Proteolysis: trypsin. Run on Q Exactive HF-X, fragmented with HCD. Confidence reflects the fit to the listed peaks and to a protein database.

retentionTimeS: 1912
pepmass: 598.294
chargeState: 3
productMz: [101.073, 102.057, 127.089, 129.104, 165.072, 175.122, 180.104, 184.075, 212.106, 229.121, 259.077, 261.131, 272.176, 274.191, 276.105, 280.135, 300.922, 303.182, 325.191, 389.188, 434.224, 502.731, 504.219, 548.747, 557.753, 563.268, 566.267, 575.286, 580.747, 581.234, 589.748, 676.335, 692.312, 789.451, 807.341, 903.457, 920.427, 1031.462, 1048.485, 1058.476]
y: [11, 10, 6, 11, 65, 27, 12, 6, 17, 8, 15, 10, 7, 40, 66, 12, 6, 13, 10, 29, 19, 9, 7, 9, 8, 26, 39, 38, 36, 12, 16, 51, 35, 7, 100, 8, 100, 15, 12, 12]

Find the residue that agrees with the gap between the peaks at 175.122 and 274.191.
Difference 99.069, in line with valine (V) (residue mass 99.068).

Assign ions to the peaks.
y1+ +R (175.122); y2+ +V (274.191); y5+ +GED (575.286); y6+ +T (676.335); y8+ +NL (903.457); b2+ +LM(+15.99) (261.131); b8++ (502.731); imm E (102.057)

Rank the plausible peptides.
LM(+15.99)KENEENLTGEDVR (0.99)
Likely also present: M(+15.99)QLDEEMQR, charge 2, m/z 598.27; its peaks: b2+ (276.105); y2+ (303.182); b3+ (389.188); y3+ (434.224); b4+ (504.219); y4+ (563.268); y5+ (692.312); y6+ (807.341); y7+ (920.427); y8+ (1048.485)